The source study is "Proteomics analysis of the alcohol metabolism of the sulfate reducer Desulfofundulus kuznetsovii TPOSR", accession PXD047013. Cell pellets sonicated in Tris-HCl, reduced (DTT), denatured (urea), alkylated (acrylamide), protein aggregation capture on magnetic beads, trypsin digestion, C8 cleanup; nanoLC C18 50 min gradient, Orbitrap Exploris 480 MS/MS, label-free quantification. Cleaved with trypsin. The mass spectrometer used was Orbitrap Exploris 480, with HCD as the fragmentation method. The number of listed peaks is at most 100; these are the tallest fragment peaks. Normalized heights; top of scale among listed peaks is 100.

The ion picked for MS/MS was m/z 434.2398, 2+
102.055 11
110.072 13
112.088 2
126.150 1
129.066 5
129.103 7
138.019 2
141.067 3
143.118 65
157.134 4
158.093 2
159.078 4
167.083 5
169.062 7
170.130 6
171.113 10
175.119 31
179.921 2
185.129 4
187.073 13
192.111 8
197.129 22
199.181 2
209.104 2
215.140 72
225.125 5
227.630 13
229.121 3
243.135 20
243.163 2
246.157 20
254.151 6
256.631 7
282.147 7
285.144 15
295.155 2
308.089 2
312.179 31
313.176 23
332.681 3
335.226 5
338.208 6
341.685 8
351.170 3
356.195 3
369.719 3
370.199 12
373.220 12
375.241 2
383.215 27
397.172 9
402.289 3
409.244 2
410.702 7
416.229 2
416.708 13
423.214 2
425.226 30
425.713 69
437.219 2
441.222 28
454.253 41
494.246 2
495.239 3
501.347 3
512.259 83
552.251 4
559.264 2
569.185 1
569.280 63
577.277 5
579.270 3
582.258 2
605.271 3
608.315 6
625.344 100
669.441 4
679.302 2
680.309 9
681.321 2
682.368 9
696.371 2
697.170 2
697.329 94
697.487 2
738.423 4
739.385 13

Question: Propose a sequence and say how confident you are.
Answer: EIIAEHR (confident)

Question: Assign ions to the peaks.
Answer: 625.34 [y5+]; 512.26 [y4+]; 215.14 [a2+]; 312.18 [y2+]; 175.12 [y1+]; 441.22 [y3+]; 313.18 [y5++]; 243.14 [b2+]; 110.07 [imm. H]; 102.06 [a1+]; 256.63 [y4++]; 608.32 [y5-NH3+]; 338.21 [b3-H2O+]; 225.13 [b2-H2O+]; 157.13 [int IA-CO]; 738.42 [y6+]; 185.13 [int IA]; 369.72 [y6++]; 409.24 [b4-H2O+]; 494.25 [y4-H2O+]; 158.09 [y1-NH3+]; 112.09 [imm. R-NH3]; 295.16 [y2-NH3+]; 423.21 [y3-H2O+]

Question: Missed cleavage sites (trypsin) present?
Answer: It has none.

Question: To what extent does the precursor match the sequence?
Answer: That is an error of +4.6 ppm, since the calculated m/z is 434.2378.

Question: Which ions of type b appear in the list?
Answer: b2.